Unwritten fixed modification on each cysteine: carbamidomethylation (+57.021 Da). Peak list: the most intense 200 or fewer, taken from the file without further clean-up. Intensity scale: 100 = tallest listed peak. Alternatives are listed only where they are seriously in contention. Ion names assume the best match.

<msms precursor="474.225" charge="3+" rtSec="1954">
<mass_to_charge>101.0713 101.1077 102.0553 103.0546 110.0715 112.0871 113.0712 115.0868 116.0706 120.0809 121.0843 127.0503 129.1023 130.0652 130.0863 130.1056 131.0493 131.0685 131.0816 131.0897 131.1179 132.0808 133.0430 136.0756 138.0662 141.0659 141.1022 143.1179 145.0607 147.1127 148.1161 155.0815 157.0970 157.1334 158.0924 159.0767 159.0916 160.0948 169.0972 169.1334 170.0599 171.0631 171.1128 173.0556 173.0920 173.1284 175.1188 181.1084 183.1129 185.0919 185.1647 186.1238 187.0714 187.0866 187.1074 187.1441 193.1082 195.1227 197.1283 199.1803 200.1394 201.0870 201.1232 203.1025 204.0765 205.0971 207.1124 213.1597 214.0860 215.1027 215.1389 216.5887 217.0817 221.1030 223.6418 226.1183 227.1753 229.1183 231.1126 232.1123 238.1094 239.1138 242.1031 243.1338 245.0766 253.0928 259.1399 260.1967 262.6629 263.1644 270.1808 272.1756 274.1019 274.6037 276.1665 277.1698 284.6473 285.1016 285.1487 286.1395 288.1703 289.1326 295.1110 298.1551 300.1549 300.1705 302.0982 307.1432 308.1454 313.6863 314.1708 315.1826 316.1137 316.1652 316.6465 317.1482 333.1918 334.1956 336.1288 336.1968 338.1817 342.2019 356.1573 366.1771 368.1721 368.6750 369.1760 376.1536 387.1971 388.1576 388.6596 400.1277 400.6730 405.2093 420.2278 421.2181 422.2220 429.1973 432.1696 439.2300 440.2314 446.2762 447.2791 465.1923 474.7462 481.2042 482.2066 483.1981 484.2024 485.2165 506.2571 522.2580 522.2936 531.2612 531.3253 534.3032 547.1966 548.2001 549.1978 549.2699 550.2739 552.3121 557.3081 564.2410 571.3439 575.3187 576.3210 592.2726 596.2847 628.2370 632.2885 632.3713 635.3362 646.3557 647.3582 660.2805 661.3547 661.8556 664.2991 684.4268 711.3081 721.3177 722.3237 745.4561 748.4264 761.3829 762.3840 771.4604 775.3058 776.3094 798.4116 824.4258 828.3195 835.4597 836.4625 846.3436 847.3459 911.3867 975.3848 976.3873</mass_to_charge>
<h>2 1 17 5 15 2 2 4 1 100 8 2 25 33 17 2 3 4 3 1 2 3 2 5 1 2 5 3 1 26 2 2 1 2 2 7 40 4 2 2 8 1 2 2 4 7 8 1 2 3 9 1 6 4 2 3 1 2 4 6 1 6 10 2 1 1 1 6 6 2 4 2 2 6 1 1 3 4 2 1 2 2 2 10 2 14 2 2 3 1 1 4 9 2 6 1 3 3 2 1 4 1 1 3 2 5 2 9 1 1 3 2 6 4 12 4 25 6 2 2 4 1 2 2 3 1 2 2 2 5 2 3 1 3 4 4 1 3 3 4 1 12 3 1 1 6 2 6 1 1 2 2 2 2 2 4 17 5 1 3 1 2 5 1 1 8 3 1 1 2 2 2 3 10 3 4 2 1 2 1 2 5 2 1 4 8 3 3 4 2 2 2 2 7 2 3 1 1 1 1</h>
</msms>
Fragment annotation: 147.1127 -> y1 +K | 333.1918 -> y2 +W | 446.2762 -> y3 +L | 223.6418 -> y3++ | 575.3187 -> y4 +E | 646.3557 -> y5 +A | 761.3829 -> y6 +D | 295.1110 -> b2 +FM(+15.99) | 432.1696 -> b3 +H | 216.5887 -> b3++ | 547.1966 -> b4 +D | 274.1019 -> b4++ | 660.2805 -> b5 +L | 775.3058 -> b6 +D | 388.1576 -> b6++ | 846.3436 -> b7 +A | 975.3848 -> b8 +E | 129.1023 -> y1-H2O | 130.0863 -> y1-NH3 | 315.1826 -> y2-H2O | 316.1652 -> y2-NH3 | 557.3081 -> y4-H2O | 231.1126 -> b2-CH4SO | 368.1721 -> b3-CH4SO | 483.1981 -> b4-CH4SO | 596.2847 -> b5-CH4SO | 711.3081 -> b6-CH4SO | 911.3867 -> b8-CH4SO | 632.2885 -> a5 | 159.0767 -> internal-DA-CO | 173.0920 -> internal-AE-CO | 187.0714 -> internal-DA | 201.0870 -> internal-AE | 201.1232 -> internal-DL-CO | 215.1389 -> internal-EL-CO | 229.1183 -> internal-DL | 243.1338 -> internal-EL | 253.0928 -> internal-HD | 272.1756 -> internal-LW-CO | 285.1016 -> internal-M(+15.99)H | 300.1549 -> internal-LDA | 300.1705 -> internal-LW | 314.1708 -> internal-AEL | 316.1137 -> internal-DAE | 366.1771 -> internal-HDL | 400.1277 -> internal-M(+15.99)HD | 429.1973 -> internal-LDAE | 481.2042 -> internal-HDLD | 101.1077 -> imm(K) | 102.0553 -> imm(E) | 110.0715 -> imm(H) | 120.0809 -> imm(F) | 159.0916 -> imm(W) | 121.0843 -> imm(F) isotope | 130.1056 -> y1-H2O isotope | 148.1161 -> y1 isotope | 160.0948 -> imm(W) isotope | 274.6037 -> b4++ isotope | 334.1956 -> y2 isotope | 369.1760 -> b3-CH4SO isotope | 388.6596 -> b6++ isotope | 447.2791 -> y3 isotope | 482.2066 -> internal-HDLD isotope | 484.2024 -> b4-CH4SO isotope | 548.2001 -> b4 isotope | 576.3210 -> y4 isotope | 647.3582 -> y5 isotope | 762.3840 -> y6 isotope | 776.3094 -> b6 isotope | 847.3459 -> b7 isotope | 976.3873 -> b8 isotope
Sequences that fit:
  FM(+15.99)HDLDAELWK | high, 99%
PTMs: oxidation on M2
Monoisotopic mass: 1419.6493 Da
Taxon: Acetivibrio thermocellus
Observed mass: 1419.653 Da

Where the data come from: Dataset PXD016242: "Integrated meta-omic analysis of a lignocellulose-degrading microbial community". The sample: organism: SEM1b microbial consortium (Ruminiclostridium thermocellum, Coprothermobacter proteolyticus, Methanothermobacter thermautotrophicus and others); material: cells from culture; medium: spruce cellulose medium; time: 23 h. The protease here was trypsin. The mass spectrometer used was Q Exactive, with HCD as the fragmentation method.